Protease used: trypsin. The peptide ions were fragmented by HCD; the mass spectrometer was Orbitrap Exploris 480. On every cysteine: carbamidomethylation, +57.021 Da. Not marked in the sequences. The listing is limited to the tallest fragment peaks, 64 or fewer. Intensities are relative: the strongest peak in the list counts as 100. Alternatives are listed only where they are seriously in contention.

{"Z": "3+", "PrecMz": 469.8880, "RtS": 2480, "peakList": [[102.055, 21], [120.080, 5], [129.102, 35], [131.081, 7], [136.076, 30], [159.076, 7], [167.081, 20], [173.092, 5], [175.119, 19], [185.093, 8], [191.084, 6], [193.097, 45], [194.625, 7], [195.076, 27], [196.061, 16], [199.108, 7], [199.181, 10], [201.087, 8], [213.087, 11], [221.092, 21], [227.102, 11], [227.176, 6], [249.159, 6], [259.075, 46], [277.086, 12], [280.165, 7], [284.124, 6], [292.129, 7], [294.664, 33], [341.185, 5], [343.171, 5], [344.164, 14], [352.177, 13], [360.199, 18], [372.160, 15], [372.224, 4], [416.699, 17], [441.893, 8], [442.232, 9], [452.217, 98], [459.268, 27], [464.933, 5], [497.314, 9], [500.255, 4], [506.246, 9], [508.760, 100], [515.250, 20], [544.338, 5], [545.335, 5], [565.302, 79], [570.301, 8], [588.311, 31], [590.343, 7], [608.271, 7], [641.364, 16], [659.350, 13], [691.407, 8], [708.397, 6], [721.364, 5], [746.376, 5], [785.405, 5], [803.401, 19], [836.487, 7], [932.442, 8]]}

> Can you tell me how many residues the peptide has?
The peptide has 14 residues.

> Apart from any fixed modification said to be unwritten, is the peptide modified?
No, none to report.

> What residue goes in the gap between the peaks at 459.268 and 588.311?
Gap of 129.043 observed, consistent with residue mass 129.043 for glutamate (E).

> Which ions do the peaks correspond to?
{"y_1": 175.12, "y_3": 360.20, "y_4": 459.27, "y_5": 588.31, "y_6": 659.35, "y_7": 746.38, "y_8": 803.40, "y_9": 932.44, "y_10 2+": 515.25, "b_2": 221.09, "b_3": 292.13, "y_3-NH3": 343.17, "y_5-H2O": 570.30, "y_10-H2O 2+": 506.25, "a_2": 193.10, "int PEG": 284.12, "imm(E)": 102.06, "imm(Y)": 136.08}

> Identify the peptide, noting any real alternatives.
GYASPEGSAEVNAR, probability 0.99

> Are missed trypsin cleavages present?
Zero missed sites.

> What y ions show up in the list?
y1, y3, y4, y5, y6, y7, y8, y9 and y10.

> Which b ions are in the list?
b2 and b3.